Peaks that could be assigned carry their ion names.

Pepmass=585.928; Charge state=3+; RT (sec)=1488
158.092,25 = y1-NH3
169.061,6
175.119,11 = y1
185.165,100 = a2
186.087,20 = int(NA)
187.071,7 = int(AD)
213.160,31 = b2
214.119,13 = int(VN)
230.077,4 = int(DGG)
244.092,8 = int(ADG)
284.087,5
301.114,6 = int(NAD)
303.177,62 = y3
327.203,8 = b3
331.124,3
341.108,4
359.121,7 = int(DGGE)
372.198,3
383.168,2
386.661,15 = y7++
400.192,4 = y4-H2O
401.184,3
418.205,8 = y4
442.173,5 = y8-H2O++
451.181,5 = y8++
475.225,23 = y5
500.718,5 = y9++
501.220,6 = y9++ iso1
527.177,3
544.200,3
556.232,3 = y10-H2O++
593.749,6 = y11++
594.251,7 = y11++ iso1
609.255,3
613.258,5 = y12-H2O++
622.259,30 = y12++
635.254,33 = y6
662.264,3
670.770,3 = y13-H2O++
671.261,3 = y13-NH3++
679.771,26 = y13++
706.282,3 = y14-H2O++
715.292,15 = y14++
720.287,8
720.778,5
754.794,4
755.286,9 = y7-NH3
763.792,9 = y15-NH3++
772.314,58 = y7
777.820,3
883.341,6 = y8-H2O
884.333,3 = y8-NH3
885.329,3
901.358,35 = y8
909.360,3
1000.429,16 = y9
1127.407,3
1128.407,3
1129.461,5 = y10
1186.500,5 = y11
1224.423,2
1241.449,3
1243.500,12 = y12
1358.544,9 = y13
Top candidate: IVNADGGEVEHC[Carbamidomethyl]GN[Deamidated]GAR (99%)
Formula: C69H110N24O28S
Theoretical neutral mass: 1754.7642 Da
Intensity explained: 90%
Backbone bonds with an ion: 14 of 16
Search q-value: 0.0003
Protein match: Diaminopimelate epimerase (dapF, Q1LS37)
Species: Cupriavidus metallidurans
Order not fixed by the main ion series: I1-V2, G15-A16

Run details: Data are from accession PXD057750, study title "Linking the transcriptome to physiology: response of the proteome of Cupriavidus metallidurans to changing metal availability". This sample is of Cupriavidus metallidurans CH34 origin. Recorded for this sample: medium: Tris-buffered mineral salt medium with sodium gluconate. Peptides were generated by digestion with trypsin. Precursors were fragmented using HCD; instrument: Orbitrap Exploris 480.